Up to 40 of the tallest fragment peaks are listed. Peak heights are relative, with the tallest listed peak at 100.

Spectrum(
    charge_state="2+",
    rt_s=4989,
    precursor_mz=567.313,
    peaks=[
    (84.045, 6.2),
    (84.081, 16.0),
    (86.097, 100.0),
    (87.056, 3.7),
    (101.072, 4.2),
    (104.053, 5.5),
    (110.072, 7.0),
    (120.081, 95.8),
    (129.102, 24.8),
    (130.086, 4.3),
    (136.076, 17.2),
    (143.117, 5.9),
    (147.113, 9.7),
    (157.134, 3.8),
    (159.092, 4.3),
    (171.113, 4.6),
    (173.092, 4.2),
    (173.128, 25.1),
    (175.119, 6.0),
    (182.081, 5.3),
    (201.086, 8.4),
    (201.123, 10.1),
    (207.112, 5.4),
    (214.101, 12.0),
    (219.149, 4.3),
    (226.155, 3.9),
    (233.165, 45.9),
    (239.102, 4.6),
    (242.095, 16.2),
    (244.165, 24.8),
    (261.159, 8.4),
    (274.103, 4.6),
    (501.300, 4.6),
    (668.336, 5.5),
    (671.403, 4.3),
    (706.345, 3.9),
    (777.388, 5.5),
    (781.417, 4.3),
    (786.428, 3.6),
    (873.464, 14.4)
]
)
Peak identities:
86.097 → imm. L/I
120.081 → imm. F
233.165 → a2
173.128 → int. IS-CO
244.165 → y2
129.102 → y1-H2O
84.081 → imm. K-NH3
873.464 → y9
201.123 → int. IS
147.113 → y1
261.159 → b2
143.117 → int. AV-CO
777.388 → b8
171.113 → int. AV
274.103 → int. SDA
501.300 → y5
671.403 → y7
130.086 → y1-NH3
226.155 → y2-H2O
786.428 → y8
Proposed sequence: FISDAVGSIPK
Posterior probability: 50%
Other possibilities: FISDAVGSLPK (confidence 50%)
I/L variants: identical fragment masses.
Neutral mass: 1132.611 Da

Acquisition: Source species: Glycine max. Experimental condition: material: leaf; setting: growth chamber, vermiculite; time: 28 days after planting. Proteins were proteolysed with trypsin. The instrument used was Q Exactive HF.